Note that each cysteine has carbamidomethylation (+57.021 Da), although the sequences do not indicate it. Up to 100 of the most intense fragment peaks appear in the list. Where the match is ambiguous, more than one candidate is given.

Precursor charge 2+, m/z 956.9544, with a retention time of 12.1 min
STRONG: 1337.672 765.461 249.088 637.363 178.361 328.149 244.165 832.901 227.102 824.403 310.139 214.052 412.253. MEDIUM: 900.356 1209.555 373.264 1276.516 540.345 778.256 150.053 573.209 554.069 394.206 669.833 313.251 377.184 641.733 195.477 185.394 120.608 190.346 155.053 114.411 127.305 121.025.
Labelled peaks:
540.35	y5
765.46	y7 +PQ
1337.67	y13
832.90	y16^2+ +PET
249.09	b2 +TM[+15.9949]
824.40	y16-17^2+
310.14	int. PET-18
328.15	int. PET
394.21	int. PQPA
573.21	int. PTGDSD
Potential peptides:
1. TM[+15.9949]PETPTGDSDPQPAPKK, weak, 60%
Measured neutral mass: 1911.894 Da

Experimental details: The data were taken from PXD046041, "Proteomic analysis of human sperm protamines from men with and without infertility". Material from Homo sapiens was analysed. The study assesses protamine isoforms and post-translational modifications in human sperm to find how they differ in infertile men with reduced sperm motility or low sperm count. Sperm from fertile normozoospermic men, infertile asthenozoospermic men and infertile oligoasthenoteratozoospermic men were analysed by top-down and bottom-up LC-MS. These bottom-up runs digest gel-isolated protamine bands with trypsin, chymotrypsin or elastase. Recorded for this sample: material: sperm; extract: acid-extracted protamines, gel bands of protamine 1 and 2. The enzyme used for digestion was trypsin. The spectra were recorded on Orbitrap Fusion Lumos.